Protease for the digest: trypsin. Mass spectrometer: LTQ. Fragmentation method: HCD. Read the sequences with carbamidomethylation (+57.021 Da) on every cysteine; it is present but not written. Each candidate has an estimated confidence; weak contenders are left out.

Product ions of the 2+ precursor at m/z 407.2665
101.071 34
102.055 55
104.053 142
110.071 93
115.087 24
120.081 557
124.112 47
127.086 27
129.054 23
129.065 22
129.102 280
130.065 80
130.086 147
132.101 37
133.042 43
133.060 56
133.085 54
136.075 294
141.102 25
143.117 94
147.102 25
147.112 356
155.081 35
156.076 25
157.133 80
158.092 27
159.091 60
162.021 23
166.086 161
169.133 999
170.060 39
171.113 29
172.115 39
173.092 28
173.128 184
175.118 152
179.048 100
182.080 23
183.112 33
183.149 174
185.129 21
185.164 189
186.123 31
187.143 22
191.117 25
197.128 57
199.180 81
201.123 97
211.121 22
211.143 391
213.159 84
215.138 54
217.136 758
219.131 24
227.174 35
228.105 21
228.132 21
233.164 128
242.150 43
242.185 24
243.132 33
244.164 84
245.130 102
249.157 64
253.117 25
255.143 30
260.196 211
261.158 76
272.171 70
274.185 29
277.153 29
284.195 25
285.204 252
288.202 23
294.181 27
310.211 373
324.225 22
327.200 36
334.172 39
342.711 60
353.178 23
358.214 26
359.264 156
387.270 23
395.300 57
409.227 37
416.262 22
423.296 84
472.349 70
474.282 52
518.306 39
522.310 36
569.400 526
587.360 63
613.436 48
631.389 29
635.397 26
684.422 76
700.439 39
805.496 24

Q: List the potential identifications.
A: {"LMPLVLK": "confident"}

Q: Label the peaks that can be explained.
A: immonium M = 104.05 | y1-H2O = 129.10 | y1-NH3 = 130.09 | y1 = 147.11 | a2 = 217.14 | y2-H2O = 242.19 | b2 = 245.13 | y2 = 260.20 | y5²⁺ = 285.20 | int PLV = 310.21 | y3 = 359.26 | int PLVL = 423.30 | y4 = 472.35 | y5 = 569.40 | y6 = 700.44

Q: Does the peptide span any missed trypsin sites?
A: None were missed.

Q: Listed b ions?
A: b2.

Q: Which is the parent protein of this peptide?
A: ARM repeat superfamily protein (IMB4, Q8W498), residues 866 to 872; it is shared, with other genes numbering 3.